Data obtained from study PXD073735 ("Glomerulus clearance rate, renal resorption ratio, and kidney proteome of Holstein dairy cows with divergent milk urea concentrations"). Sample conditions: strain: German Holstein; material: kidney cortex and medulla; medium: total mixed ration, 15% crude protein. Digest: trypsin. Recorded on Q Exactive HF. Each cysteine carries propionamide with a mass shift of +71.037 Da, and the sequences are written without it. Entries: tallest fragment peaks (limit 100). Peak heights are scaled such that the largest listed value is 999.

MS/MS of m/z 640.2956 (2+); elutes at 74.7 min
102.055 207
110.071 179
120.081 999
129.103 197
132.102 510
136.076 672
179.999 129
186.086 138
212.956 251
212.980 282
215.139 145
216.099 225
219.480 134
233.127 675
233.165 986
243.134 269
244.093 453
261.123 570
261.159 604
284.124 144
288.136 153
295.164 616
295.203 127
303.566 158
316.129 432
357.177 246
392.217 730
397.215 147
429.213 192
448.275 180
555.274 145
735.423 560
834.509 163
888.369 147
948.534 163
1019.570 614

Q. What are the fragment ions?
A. {"132.102": "y1 +L", "295.164": "y2 +Y", "392.217": "y3 +P", "316.129": "b2 +WE", "429.213": "b3 +L", "888.369": "b7", "288.136": "a2", "102.055": "immonium E", "136.076": "immonium Y"}

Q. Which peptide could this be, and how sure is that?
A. WELSQDEPYL - 0.99
Likely also present: FLANVSTVLTSK/2 at m/z 640.37, with b2 261.159, y4 448.275, y7 735.423, y9 948.534, y10 1019.570